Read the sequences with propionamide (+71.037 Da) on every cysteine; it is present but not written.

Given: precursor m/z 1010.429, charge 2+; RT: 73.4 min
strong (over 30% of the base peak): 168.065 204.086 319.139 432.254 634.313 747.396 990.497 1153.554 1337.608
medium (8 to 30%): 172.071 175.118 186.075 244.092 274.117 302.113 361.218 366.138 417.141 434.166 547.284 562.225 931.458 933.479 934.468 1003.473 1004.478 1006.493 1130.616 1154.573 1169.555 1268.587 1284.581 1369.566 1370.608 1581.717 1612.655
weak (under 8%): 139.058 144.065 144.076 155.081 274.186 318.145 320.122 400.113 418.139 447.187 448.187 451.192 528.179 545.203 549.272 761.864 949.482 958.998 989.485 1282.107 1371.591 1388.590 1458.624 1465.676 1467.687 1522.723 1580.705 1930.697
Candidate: NGFDQCDYGW[Oxidation]LSDASVR
ID confidence: 0.45
Observed mass: 2018.843 Da
Ion assignments: 144.076 = a2; 172.071 = b2; 175.118 = y1; 244.092 = internal DQ; 274.186 = y2; 302.113 = b3-NH3; 319.139 = b3; 320.122 = internal GFD; 361.218 = y3; 417.141 = b4-NH3; 418.139 = internal DQC; 432.254 = y4; 434.166 = b4; 545.203 = b5-NH3; 547.284 = y5; 562.225 = b5; 634.313 = y6; 747.396 = y7; 931.458 = y8-H2O; 1006.493 = y9; 1169.555 = y10; 1284.581 = y11; 1458.624 = y12

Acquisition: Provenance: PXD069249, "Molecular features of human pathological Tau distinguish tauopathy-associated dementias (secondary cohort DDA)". Species: Homo sapiens. Recorded for this sample: material: brain tissue, Brodmann area 39; extract: sarkosyl-insoluble fraction; clinical group: Pick's disease. The protease here was trypsin. Fragment spectra were generated by HCD and measured on Q Exactive HF.